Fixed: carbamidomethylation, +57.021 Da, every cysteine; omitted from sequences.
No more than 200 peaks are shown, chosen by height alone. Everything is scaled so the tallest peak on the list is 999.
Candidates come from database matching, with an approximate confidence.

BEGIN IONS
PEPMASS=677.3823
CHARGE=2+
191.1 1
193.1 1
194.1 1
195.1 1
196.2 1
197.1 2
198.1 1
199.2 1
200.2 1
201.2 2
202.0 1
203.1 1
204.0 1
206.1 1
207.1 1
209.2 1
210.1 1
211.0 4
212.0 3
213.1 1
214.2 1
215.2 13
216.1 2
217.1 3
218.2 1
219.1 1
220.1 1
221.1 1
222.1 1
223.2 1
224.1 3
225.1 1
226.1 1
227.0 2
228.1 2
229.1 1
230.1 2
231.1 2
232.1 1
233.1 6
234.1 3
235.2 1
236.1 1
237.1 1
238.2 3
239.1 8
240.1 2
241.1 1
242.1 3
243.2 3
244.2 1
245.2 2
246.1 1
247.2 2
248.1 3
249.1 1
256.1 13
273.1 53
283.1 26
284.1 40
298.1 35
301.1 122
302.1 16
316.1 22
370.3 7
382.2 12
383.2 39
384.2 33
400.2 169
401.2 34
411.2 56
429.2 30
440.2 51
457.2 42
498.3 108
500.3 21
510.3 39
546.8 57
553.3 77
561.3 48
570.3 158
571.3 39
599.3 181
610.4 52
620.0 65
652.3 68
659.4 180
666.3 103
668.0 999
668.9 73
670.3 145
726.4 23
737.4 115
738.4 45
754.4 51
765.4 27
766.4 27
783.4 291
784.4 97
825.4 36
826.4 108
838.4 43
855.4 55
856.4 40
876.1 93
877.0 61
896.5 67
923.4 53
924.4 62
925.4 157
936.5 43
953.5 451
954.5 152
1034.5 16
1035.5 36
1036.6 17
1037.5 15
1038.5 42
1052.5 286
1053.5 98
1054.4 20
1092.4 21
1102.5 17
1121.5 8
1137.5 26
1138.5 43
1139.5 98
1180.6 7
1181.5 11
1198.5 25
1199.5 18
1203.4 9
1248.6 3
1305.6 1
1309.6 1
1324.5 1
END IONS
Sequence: TLTIVDTGIGMTK[+4.0251], weak or TLTLVDTGIGMTK[+4.0251], weak
Neutral mass: 1352.750 Da
Labelled peaks under the best match: 298.1: b(3)-H2O, 316.1: b(3), 383.2: y(3), 411.2: b(4)-H2O, 429.2: b(4), 440.2: y(4), 500.3: a(5), 510.3: b(5)-H2O, 553.3: y(5), 570.3: y(11)^2, 610.4: y(6), 668.0: precursor-H2O^2, 726.4: b(7)-H2O, 783.4: b(8)-H2O, 784.4: b(8)-H2O+i, 826.4: y(8), 896.5: b(9)-H2O, 925.4: y(9), 953.5: b(10)-H2O, 954.5: b(10)-H2O+i, 1038.5: y(10), 1139.5: y(11)

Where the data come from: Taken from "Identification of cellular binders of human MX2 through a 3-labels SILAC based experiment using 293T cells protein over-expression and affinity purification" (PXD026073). Species sampled: Homo sapiens. Sample conditions: strain: 293T; material: cell lysate; extract: streptavidin affinity purification. Enzyme: trypsin. Instrument | LTQ Orbitrap Velos. Low-resolution MS/MS; allow 0.5 m/z on fragment masses.